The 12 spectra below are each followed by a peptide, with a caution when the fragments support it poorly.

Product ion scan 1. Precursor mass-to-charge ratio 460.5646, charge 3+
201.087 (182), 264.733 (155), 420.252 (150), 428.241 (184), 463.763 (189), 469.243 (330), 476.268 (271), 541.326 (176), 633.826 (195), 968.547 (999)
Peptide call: (ac)-ASLEVSRS(ph)PRR
Confidence in the match: leaning
Other contenders: (ac)-ASLEVS(ph)RSPRR - doubtful
The peaks do not settle the modification site.
Species: Homo sapiens
Peaks accounted for for the leading candidate: b2 201.087, y7-H3PO4 2+ 420.252, y7 2+ 469.243, y10 2+ 633.826, y8-H3PO4 968.547

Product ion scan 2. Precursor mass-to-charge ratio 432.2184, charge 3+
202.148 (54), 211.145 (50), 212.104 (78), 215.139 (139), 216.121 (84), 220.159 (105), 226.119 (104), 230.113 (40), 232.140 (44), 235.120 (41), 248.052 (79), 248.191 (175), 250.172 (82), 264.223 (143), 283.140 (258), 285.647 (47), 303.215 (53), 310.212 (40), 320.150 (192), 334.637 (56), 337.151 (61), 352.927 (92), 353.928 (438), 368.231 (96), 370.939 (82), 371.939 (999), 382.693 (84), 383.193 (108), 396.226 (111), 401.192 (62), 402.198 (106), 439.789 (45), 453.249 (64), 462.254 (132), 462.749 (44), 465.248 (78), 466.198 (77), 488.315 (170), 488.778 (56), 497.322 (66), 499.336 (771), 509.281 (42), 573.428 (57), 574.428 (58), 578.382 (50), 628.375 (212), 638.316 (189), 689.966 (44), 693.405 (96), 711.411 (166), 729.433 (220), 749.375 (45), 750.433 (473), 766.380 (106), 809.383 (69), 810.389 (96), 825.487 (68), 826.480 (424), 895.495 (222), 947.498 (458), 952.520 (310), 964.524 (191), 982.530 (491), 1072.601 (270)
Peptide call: TLSS(ph)PTEPVKR
Confidence in the match: fairly confident
Other contenders: TLS(ph)SPTEPVKR - doubtful
The peaks do not settle the modification site.
Modified residues: phosphorylation on S4 | Calculated monoisotopic mass: 1293.6330 Da | Species: Homo sapiens | Stretches of unproven order: T1-L2, S3-S4, P8-V9, K10-R11
Peaks accounted for for the leading candidate: b2 215.139, y4 2+ 250.172, y2 303.215, y4 499.336, y5 628.375, y6-H2O 711.411, y6 729.433, y7 826.480, y8-H3PO4 895.495, y9-H3PO4 982.530

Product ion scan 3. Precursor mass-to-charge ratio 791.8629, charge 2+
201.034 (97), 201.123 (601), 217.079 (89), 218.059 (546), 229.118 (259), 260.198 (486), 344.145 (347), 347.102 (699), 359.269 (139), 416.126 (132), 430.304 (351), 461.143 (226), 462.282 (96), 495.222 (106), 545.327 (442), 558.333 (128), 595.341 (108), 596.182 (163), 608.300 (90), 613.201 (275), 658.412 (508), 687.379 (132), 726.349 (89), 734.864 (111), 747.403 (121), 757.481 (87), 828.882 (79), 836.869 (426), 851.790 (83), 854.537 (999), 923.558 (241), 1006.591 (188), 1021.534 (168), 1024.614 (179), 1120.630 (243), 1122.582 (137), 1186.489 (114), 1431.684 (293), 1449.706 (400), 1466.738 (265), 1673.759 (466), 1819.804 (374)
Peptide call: C(cam)GENTS(ph)PVLDAVLK
Confidence in the match: confident
Modified residues: carbamidomethylation on C1 and phosphorylation on S6 | Calculated monoisotopic mass: 1581.7110 Da | Species: Homo sapiens | Stretches of unproven order: C1-G2, L13-K14
Peaks accounted for: int. LD-CO 201.123, b2 218.059, int. LD 229.118, y2 260.198, b3 347.102, y3 359.269, y4 430.304, b4 461.143, y9-H3PO4 2+ 462.282, y5 545.327, int. PVLDAV 595.341, y6 658.412, y7 757.481, y8 854.537, y9-H3PO4 923.558, y9 1021.534, y10-H3PO4 1024.614, y10 1122.582

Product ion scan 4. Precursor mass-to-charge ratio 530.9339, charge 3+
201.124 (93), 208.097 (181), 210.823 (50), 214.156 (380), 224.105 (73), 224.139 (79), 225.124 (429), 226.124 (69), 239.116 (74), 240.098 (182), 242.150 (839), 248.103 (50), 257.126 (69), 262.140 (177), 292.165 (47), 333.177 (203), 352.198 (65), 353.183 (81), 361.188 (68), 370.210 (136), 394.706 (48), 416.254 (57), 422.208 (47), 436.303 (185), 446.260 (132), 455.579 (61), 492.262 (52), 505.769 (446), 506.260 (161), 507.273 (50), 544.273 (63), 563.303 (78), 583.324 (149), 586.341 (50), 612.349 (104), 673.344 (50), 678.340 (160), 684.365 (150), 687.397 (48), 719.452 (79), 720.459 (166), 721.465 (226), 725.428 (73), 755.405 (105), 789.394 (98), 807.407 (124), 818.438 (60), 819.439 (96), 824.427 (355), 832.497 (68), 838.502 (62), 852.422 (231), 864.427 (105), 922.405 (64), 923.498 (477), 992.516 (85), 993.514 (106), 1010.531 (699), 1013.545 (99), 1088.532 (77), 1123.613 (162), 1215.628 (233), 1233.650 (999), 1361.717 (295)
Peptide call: LQQLSVS(ph)ATHLADK
Confidence in the match: confident
Modified residues: phosphorylation on S7 | Calculated monoisotopic mass: 1589.7814 Da | Species: Homo sapiens | Stretches of unproven order: L1-Q2, L4-V6, D13-K14
Peaks accounted for: int. LS 201.124, a2 214.156, b2-H2O 224.139, b2-NH3 225.124, int. TH 239.116, b2 242.150, int. QQ 257.126, y2 262.140, y5 2+ 292.165, y3 333.177, b3-H2O 352.198, b3-NH3 353.183, b3 370.210, y4 446.260, y10-H3PO4 2+ 505.769, y5 583.324, y6 684.365, y7 755.405, y8-H3PO4 824.427, y8 922.405, y9-H3PO4 923.498, y10-H3PO4 1010.531, y11-H3PO4 1123.613

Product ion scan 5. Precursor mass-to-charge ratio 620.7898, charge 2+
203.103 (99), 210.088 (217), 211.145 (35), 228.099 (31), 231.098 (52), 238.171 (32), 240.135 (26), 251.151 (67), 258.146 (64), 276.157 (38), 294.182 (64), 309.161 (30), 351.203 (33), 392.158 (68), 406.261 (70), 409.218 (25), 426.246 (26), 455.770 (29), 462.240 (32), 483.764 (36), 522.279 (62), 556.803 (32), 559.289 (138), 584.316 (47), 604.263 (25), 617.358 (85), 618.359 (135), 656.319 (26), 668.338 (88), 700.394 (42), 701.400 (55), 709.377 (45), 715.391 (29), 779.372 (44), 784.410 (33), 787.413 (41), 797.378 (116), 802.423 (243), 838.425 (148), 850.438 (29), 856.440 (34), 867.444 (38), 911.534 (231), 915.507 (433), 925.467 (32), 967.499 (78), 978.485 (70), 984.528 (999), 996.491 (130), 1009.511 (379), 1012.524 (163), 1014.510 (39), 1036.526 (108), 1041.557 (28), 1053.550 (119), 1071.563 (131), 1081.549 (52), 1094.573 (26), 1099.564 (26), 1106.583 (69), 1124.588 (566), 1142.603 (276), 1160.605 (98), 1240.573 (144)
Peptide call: ASS(ph)LSRPWEK
Confidence in the match: fairly confident
Other contenders: AS(ph)SLSRPWEK - doubtful
The peaks do not settle the modification site.
Modified residues: phosphorylation on S3 | Calculated monoisotopic mass: 1239.5649 Da | Species: Homo sapiens | Stretches of unproven order: A1-S3, E9-K10
Peaks accounted for for the leading candidate: b3-H3PO4 228.099, y2-H2O 258.146, y2 276.157, y3 462.240, y4 559.289, b6-H3PO4 584.316, y5 715.391, y6-H2O 784.410, y6 802.423, b8-H3PO4 867.444, y7 915.507, y8-H3PO4 984.528, b9-H3PO4 996.491, y9-H3PO4 1071.563, prec 1240.573

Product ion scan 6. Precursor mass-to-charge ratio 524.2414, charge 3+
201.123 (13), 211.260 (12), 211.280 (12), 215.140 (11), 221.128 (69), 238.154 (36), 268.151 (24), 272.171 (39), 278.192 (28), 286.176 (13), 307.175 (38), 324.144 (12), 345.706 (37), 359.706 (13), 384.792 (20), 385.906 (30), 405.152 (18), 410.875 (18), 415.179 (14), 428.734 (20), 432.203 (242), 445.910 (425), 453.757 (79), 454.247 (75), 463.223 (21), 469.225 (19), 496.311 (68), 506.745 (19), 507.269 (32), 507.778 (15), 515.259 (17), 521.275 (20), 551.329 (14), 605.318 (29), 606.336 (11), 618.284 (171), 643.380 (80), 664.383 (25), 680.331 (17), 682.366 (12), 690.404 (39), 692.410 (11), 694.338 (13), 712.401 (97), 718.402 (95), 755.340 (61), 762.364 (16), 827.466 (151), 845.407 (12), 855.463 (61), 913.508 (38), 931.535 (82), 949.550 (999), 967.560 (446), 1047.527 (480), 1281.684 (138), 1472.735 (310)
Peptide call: IERHS(ph)IHWPC(cam)R
Confidence in the match: confident
Modified residues: phosphorylation on S5 and carbamidomethylation on C10 | Calculated monoisotopic mass: 1569.7024 Da | Species: Homo sapiens | Stretches of unproven order: I1-I6, P9-R11
Peaks accounted for: a2 215.140, b6-H3PO4 2+ 359.706, y3-NH3 415.179, y3 432.203, y7-H3PO4 2+ 469.225, b8-H3PO4 2+ 521.275, b5-H3PO4 605.318, y4 618.284, y10-H3PO4 2+ 680.331, b6-H3PO4 718.402, y5 755.340, b7-H3PO4 855.463

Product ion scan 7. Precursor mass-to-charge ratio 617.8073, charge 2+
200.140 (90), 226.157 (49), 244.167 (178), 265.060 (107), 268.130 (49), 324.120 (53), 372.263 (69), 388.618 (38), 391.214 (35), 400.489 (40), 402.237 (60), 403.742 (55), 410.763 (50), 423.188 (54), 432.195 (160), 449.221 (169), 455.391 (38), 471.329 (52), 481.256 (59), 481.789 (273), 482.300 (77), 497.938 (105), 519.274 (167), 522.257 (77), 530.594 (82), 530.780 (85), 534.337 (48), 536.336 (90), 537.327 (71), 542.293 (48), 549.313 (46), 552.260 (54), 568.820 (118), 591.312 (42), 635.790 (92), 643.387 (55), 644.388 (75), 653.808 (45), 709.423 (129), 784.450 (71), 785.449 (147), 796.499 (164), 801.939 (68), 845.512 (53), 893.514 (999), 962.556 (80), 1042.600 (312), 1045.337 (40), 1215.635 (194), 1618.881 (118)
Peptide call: SSPS(ph)PEVVKPK
Confidence in the match: confident
Modified residues: phosphorylation on S4 | Calculated monoisotopic mass: 1233.6006 Da | Species: Homo sapiens | Stretches of unproven order: P3-S4, P5-V7, P10-K11
Peaks accounted for: y2-H2O 226.157, y2 244.167, y3 372.263, y4 471.329, y9-H3PO4 2+ 481.789, y9 2+ 530.780, prec-H3PO4 2+ 568.820, y7 796.499

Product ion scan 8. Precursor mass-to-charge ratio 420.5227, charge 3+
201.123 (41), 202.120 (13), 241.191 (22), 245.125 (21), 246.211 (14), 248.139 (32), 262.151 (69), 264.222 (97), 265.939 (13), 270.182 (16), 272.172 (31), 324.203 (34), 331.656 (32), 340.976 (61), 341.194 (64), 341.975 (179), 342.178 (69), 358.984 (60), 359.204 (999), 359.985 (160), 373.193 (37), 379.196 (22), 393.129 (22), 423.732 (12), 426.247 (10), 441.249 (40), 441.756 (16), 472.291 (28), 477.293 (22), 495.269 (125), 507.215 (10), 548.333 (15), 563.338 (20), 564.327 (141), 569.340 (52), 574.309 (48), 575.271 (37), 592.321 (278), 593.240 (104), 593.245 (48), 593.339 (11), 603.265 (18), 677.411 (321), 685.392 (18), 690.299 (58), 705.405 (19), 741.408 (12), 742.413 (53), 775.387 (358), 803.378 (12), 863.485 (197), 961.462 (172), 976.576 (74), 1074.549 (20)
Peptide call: SLS(ph)RS(ph)PLPSR
Confidence in the match: leaning
Other contenders: S(ph)LSRS(ph)PLPSR - doubtful
The peaks do not settle the modification site.
Species: Homo sapiens
Peaks accounted for for the leading candidate: b2 201.123, y2-NH3 245.125, y2 262.151, y3-H2O 341.194, y3-NH3 342.178, y3 359.204, b4-H3PO4 426.247, y4 472.291, y5 569.340, b5-H3PO4 593.245, b6-H3PO4 690.299, b7-H3PO4 803.378, y8-H3PO4 961.462, y9-H3PO4 1074.549

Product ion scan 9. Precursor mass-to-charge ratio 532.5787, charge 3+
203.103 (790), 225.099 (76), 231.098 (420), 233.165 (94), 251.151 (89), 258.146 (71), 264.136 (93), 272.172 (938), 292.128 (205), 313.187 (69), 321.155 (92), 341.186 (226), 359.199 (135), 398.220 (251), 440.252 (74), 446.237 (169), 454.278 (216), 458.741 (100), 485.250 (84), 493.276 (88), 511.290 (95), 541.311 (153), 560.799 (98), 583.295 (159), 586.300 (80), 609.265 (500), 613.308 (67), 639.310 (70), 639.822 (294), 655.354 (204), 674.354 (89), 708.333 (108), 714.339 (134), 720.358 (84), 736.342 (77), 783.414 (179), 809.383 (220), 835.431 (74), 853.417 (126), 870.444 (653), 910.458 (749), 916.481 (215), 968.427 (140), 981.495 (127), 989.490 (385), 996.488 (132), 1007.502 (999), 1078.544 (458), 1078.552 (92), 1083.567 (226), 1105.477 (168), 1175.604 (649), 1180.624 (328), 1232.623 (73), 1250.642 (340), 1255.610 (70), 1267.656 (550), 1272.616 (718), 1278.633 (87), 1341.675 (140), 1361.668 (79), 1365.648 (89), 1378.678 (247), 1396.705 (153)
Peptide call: TEFLHSQNSLS(ph)PR
Confidence in the match: leaning
Other contenders: TEFLHSQNS(ph)LSPR - doubtful
The peaks do not settle the modification site.
Species: Homo sapiens
Peaks accounted for for the leading candidate: a2 203.103, b2 231.098, y2 272.172, int. FLH 398.220, y4-H3PO4 454.278, int. FLHS 485.250, y5-H3PO4 541.311, y10-H3PO4 2+ 560.799, y6-H3PO4 655.354, y7-H3PO4 783.414, y8-H3PO4 870.444, y8 968.427, y9-H3PO4 1007.502, y9 1105.477, y11-H3PO4 1267.656, y11 1365.648, y12-H3PO4 1396.705

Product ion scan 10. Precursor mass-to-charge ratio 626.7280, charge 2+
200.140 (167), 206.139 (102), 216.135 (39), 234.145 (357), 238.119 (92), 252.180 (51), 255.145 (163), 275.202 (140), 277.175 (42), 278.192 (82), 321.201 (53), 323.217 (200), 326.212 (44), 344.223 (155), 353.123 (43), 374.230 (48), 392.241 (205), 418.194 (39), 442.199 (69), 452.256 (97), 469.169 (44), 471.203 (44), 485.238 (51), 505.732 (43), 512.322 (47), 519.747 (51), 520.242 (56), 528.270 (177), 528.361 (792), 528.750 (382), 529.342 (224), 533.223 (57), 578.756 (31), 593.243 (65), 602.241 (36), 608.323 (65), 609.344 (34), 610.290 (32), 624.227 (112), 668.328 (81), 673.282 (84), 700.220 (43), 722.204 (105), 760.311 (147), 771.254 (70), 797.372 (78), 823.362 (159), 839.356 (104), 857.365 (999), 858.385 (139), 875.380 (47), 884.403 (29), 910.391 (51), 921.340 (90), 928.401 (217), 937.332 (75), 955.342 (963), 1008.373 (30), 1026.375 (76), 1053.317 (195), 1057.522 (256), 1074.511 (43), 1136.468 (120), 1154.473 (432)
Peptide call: KAPSAS(ph)DS(ph)DSK
Confidence in the match: fairly confident
Other contenders: KAPS(ph)ASDS(ph)DSK - doubtful
The peaks do not settle the modification site.
Modified residues: phosphorylation on S6 and phosphorylation on S8 | Calculated monoisotopic mass: 1251.4421 Da | Species: Homo sapiens | Stretches of unproven order: K1-A2, P3-D9, S10-K11
Peaks accounted for for the leading candidate: b2 200.140, y2-H2O 216.135, y2 234.145, y4-H3PO4 418.194, y5-H3PO4 533.223, y6-H3PO4 700.220, y7-H3PO4 771.254, b9-H3PO4 921.340, y9-H3PO4 955.342, b10-H3PO4 1008.373, y10-H3PO4 1026.375, y9 1053.317

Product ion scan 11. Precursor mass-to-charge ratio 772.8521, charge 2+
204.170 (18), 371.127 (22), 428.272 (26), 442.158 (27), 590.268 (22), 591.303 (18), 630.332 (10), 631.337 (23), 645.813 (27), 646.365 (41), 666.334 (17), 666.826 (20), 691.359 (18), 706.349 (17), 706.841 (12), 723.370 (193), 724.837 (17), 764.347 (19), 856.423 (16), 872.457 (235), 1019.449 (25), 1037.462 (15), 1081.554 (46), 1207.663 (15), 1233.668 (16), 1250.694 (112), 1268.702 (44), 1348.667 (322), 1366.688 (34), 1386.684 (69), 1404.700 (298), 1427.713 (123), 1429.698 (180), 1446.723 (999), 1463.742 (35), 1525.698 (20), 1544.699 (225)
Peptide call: HLDRS(ph)PESDRPR
Confidence in the match: fairly confident
Modified residues: phosphorylation on S5 | Calculated monoisotopic mass: 1543.6893 Da | Species: Homo sapiens | Stretches of unproven order: H1-D3, R4-S5, P6-E7, S8-D9, R10-R12
Peaks accounted for: y3 428.272, y9 2+ 590.268, b5-H3PO4 591.303, y5 630.332, prec-NH3 2+ 764.347, y7 856.423, b9-H3PO4 1019.449, y9-H3PO4 1081.554, prec 1544.699

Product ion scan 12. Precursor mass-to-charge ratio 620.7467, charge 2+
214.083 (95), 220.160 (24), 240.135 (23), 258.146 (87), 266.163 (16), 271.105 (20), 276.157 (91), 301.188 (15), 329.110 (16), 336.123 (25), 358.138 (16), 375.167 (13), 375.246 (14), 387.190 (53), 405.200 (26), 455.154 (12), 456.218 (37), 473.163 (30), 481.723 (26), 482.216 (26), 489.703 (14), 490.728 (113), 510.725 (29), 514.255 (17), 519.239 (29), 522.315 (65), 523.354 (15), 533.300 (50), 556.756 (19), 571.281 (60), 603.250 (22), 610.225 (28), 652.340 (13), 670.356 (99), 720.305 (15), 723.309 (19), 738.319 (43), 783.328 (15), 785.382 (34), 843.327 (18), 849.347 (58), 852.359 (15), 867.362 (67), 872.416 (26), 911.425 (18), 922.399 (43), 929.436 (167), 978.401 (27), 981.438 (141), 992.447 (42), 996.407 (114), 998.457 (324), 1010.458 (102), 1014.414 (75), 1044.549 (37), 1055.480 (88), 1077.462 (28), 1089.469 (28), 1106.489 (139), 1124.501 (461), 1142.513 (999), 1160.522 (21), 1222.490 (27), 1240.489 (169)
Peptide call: SGS(ph)GSDHKEEK
Confidence in the match: fairly confident
Other contenders: S(ph)GSGSDHKEEK - doubtful
The peaks do not settle the modification site.
Modified residues: phosphorylation on S3 | Calculated monoisotopic mass: 1239.4769 Da | Species: Homo sapiens | Stretches of unproven order: S1-S3, E10-K11
Peaks accounted for for the leading candidate: b3-H3PO4 214.083, y2-H2O 258.146, b4-H3PO4 271.105, y2 276.157, b5-H3PO4 358.138, y3-H2O 387.190, y3 405.200, y8-H2O 2+ 456.218, b6-H3PO4 473.163, y4 533.300, b7-H3PO4 610.225, y5-H2O 652.340, y5 670.356, b8-H3PO4 738.319, y6 785.382, b9-H3PO4 867.362, y7 872.416, y8-H2O 911.425, y8 929.436, b10-H3PO4 996.407, y9-H3PO4 998.457, y10-H3PO4 1055.480, prec 1240.489

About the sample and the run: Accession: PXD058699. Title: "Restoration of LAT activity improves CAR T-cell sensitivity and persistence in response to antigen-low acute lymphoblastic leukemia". Origin (species): Homo sapiens. Protein digestion was performed with trypsin. MS/MS acquired on Q Exactive HF-X. The software merged each recognised isotope cluster into one peak at charge 1.